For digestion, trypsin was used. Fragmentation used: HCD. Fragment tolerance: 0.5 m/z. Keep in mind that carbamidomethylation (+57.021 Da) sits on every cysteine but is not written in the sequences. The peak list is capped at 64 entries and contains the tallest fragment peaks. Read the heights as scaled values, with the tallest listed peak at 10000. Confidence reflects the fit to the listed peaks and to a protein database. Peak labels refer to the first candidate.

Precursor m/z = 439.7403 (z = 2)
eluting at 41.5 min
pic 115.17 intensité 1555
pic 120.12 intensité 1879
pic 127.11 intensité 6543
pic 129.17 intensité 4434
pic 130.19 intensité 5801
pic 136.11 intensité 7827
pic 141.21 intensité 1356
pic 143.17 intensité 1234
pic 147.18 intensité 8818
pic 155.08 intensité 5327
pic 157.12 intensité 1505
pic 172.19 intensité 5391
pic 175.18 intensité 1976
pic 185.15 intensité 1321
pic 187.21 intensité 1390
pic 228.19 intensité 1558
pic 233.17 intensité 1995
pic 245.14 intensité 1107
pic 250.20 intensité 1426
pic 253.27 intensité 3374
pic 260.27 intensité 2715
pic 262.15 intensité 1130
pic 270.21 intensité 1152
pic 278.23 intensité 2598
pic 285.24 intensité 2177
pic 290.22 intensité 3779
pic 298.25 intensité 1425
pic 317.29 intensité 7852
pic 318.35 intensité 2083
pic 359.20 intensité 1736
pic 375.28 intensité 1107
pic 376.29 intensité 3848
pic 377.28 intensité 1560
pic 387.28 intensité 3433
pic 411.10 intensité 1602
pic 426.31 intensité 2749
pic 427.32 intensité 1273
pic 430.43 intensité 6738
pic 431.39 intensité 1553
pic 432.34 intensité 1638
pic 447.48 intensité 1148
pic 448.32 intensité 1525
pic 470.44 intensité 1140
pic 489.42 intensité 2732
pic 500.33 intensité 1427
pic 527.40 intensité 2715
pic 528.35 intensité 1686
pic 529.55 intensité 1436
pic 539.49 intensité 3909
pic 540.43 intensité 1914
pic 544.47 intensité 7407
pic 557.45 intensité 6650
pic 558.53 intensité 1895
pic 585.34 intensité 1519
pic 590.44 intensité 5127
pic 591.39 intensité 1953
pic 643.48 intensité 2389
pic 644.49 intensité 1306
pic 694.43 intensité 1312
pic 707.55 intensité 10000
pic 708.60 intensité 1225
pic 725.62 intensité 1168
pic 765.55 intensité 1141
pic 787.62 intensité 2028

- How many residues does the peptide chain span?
  8 residues.

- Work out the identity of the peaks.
  147.18,y1 +K
260.27,y2 +I
317.29,y3 +G
430.43,y4 +L
544.47,y5 +N
707.55,y6 +Y
172.19,b2 +GN
129.17,y1-H2O
527.40,y5-NH3
155.08,b2-NH3
136.11,imm(Y)
431.39,y4 13C
708.60,y6 13C

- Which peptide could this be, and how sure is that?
  GNYNLGIK
Match confidence: 99%
Not ruled out: none close

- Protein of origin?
  Large ribosomal subunit protein uL5 (rplE, Q9RXJ0), residues 126 to 133.

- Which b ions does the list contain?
  b2.

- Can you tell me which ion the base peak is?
  Peak at m/z 707.55, assigned y6: the last 6 residues (YNLGIK), charge 1+.

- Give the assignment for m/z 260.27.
  The ion observed at m/z 260.27 is y2. It represents the last 2 residues (IK), charge 1+.